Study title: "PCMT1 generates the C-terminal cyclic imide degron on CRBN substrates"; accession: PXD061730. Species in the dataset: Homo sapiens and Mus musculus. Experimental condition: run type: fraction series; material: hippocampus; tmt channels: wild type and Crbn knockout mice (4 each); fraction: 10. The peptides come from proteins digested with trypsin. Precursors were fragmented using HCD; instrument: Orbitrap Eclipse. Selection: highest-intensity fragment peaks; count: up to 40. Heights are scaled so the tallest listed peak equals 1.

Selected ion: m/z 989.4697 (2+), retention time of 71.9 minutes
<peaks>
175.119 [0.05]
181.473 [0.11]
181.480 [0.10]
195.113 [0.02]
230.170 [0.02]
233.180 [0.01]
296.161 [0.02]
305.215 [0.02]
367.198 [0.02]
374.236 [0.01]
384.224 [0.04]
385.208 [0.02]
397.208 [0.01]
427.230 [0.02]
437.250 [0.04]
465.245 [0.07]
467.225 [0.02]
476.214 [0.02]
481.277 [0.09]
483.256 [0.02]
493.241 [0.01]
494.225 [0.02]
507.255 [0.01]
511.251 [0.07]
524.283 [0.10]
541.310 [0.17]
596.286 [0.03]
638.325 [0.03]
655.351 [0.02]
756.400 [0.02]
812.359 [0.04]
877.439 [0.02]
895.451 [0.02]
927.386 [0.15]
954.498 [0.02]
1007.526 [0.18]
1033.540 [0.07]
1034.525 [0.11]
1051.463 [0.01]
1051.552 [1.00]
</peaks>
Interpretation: (tmtpro)-C(cam)MTDDPPTTNPPTAR
Confidence: firm
Modified residues: a TMTpro tag on the N-terminus and carbamidomethylation on C1; Chemical formula: C75[13C]7H133N21[15N]2O29S2; Error: -0.4 ppm; Matched intensity: 74%; Bonds covered: 9 of 14; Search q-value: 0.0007; Species: Mus musculus
Peak annotations: y1 (175.119) | int(PP) (195.113) | int(PPT) (296.161) | cleaved tag (305.215) | int(PPTA) (367.198) | int(PPTT) (397.208) | y4-17 (427.230) | a1 (437.250) | b1 (465.245) | int(PPTTN) (511.251) | y5-17 (524.283) | y5 (541.310) | b2 (596.286) | y6-17 (638.325) | y6 (655.351) | y7 (756.400) | b4 (812.359) | b5 (927.386) | y9 (954.498) | y10-18 (1033.540) | y10-17 (1034.525) | y10 (1051.552)